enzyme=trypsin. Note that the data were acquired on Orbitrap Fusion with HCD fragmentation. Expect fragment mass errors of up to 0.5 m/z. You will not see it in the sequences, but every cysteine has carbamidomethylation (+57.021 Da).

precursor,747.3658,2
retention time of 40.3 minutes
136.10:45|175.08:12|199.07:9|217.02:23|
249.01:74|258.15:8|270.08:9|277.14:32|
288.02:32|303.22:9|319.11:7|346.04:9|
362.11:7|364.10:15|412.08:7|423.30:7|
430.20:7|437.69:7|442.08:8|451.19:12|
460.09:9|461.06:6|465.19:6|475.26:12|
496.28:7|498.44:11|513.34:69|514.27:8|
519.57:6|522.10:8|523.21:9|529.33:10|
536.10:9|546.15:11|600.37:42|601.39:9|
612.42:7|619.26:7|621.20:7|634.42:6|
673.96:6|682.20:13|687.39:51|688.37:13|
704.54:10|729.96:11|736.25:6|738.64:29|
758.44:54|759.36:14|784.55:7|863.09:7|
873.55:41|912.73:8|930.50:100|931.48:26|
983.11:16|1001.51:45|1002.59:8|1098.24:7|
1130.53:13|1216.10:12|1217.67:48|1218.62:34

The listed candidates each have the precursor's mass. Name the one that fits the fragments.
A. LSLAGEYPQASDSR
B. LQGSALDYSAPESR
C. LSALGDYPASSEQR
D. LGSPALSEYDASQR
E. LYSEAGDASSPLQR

The answer is LYSEAGDASSPLQR, option E. In terms of matched b and y ions, the counts are 2 for A, 2 for B, 4 for C, 5 for D and 16 for E.

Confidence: 0.99
Identified fragments:
175.08  y1+
303.22  y2+
513.34  y4+
600.37  y5+
687.39  y6+
758.44  y7+
873.55  y8+
930.50  y9+
1001.51  y10+
1130.53  y11+
1217.67  y12+
277.14  b2+
364.10  b3+
621.20  b6+
736.25  b7+
496.28  y4-NH3+
346.04  b3-H2O+
475.26  b4-H2O+
546.15  b5-H2O+
465.19  a4+
738.64  precursor-H2O++
136.10  immonium Y
514.27  y4+ iso1
601.39  y5+ iso1
688.37  y6+ iso1
759.36  y7+ iso1
931.48  y9+ iso1
1002.59  y10+ iso1
1218.62  y12+ iso1